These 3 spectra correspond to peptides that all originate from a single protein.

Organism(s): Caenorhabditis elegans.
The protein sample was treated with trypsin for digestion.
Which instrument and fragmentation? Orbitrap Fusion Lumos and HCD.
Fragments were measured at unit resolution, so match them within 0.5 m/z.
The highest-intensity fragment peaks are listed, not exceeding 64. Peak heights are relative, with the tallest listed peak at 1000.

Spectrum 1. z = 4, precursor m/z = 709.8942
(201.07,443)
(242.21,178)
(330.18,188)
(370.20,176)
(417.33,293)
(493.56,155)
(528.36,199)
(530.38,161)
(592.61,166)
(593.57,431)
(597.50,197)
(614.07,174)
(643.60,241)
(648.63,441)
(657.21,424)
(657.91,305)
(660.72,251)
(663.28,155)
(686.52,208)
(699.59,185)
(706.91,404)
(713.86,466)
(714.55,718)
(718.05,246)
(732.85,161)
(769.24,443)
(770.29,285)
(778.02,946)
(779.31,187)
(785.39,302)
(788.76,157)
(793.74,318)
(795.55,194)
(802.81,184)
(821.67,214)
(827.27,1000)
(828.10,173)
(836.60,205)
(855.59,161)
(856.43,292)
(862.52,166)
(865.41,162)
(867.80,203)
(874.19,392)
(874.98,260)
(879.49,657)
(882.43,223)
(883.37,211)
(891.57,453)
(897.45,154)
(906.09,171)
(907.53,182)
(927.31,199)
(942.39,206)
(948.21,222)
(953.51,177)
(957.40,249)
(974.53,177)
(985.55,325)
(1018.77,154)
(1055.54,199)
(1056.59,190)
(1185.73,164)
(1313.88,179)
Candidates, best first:
* SLEEQVKQLQVQIQEAEAAALLGGKR: high
Peak assignments: y16²⁺ = 827.27, y15²⁺ = 778.02, y7 = 714.55, y24³⁺ = 879.49, y14²⁺ = 713.86, y17²⁺ = 891.57, b2 = 201.07, y12²⁺ = 593.57, y13²⁺ = 657.21, y10 = 985.55, y22³⁺ = 793.74, y8 = 785.39, y4 = 417.33, y9 = 856.43, y20³⁺ = 718.05, y6 = 643.60, y18²⁺ = 948.21, b8 = 942.39, y23³⁺ = 836.60, b9 = 1055.54, b9²⁺ = 528.36, b3 = 330.18, y13 = 1313.88, b10²⁺ = 592.61, y12 = 1185.73, y5 = 530.38, y10²⁺ = 493.56

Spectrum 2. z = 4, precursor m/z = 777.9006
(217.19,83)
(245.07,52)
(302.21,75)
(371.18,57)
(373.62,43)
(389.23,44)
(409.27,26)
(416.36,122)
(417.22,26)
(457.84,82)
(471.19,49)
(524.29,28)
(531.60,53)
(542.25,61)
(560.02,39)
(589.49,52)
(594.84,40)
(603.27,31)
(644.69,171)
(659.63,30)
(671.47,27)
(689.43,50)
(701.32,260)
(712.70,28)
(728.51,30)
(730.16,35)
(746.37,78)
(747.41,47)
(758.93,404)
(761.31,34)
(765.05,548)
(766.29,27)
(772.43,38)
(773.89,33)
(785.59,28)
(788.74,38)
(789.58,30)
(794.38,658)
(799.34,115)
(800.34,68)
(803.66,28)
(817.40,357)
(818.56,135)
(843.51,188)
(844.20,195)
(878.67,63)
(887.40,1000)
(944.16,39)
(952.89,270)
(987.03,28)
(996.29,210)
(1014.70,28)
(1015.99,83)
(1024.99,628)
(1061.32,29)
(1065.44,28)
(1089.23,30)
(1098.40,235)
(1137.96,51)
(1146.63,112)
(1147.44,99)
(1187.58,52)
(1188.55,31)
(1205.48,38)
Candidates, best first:
* SPSQAAFGAPFGSMSVADLGSLTRLEDKIR: high
Peak assignments: y16²⁺ = 887.40, y14²⁺ = 794.38, y19²⁺ = 1024.99, y21³⁺ = 765.05, b9 = 817.40, y17²⁺ = 952.89, y12²⁺ = 701.32, y20²⁺ = 1098.40, y18²⁺ = 996.29, y15²⁺ = 843.51, y11²⁺ = 644.69, b9 iso1 = 818.56, y3 = 416.36, b9-H2O = 799.34, y21²⁺ = 1146.63, y19-H2O²⁺ or y19-NH3²⁺ = 1015.99, b10²⁺ = 457.84, b8 = 746.37, b6 = 542.25, b13-H2O = 1187.58, b7 = 689.43, b5 = 471.19, b8 iso1 = 747.41, b13 = 1205.48, b6-H2O = 524.29, y3 iso1 = 417.22

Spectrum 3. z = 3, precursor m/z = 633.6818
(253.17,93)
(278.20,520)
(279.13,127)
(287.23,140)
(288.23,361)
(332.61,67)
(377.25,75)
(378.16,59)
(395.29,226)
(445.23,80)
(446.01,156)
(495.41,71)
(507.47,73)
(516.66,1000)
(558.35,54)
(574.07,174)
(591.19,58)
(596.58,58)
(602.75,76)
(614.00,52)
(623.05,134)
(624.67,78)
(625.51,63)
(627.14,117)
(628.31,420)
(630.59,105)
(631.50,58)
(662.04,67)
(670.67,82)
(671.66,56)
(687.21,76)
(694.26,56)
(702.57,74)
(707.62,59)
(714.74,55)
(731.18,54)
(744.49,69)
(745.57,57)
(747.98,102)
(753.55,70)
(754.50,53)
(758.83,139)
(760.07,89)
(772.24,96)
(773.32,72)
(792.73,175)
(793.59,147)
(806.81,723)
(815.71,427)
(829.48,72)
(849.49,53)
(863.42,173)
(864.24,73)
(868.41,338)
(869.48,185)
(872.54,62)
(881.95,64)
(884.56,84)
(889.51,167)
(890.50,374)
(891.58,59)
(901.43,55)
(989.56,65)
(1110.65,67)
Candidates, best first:
* IRLLQEDLESERELR: high
Peak assignments: y8²⁺ = 516.66, b13²⁺ = 806.81, y13²⁺ = 815.71, y2 = 288.23, b7 = 868.41, y6²⁺ = 395.29, b7 iso1 = 869.48, y9²⁺ = 574.07, b14²⁺ = 863.42, y4²⁺ = 287.23, y12²⁺ = 758.83, b2-NH3 = 253.17, y14-H2O²⁺ = 884.56, b6 = 753.55, b9 = 1110.65

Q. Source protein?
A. Paramyosin (unc-15, P10567).

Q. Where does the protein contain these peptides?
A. SPSQAAFGAPFGSMSVADLGSLTRLEDKIR (14-43), IRLLQEDLESERELR (42-56), SLEEQVKQLQVQIQEAEAAALLGGKR (713-738).

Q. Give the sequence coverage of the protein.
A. 8% of the protein: 69 of 872 residues.